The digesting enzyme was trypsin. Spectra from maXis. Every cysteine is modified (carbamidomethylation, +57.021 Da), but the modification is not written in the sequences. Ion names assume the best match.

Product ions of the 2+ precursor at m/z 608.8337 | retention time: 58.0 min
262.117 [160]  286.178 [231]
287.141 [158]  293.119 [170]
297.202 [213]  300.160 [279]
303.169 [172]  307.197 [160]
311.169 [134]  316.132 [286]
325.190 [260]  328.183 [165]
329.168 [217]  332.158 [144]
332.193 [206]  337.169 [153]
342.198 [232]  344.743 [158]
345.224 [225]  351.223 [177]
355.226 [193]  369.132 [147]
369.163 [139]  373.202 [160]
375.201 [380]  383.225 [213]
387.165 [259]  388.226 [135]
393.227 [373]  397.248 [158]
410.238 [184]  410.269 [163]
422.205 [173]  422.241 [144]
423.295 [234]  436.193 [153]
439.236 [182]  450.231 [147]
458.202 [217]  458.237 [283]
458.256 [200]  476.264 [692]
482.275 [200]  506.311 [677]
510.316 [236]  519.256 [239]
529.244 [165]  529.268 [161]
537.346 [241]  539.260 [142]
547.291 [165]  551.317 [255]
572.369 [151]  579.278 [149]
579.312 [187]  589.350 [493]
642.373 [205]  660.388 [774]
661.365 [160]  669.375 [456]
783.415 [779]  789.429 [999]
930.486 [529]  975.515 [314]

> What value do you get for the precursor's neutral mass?
Mass (neutral) 1215.653 Da, computed as (m/z − 1.00728) × 2.

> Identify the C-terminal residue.
That is arginine (R).

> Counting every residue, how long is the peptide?
Length: 11 residues.

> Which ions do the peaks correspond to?
y3 +GLR 345.224
y4 +M 476.264
y5 +L 589.350
y6 +A 660.388
y7 +E 789.429
y8 +W 975.515
y4-H2O 458.256
b5-H2O 539.260
internal-AWE 387.165
internal-AAWE 458.202

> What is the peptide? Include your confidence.
VAAWEALMGLR
Posterior probability: 99%

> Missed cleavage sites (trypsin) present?
No missed sites.

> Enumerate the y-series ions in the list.
y3, y4, y5, y6, y7 and y8.

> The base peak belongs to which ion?
The signal at m/z 789.429 corresponds to y7, namely the last 7 residues (EALMGLR), charge 1+.

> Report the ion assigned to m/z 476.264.
For m/z 476.264, the assignment is y4: the last 4 residues (MGLR), charge 1+.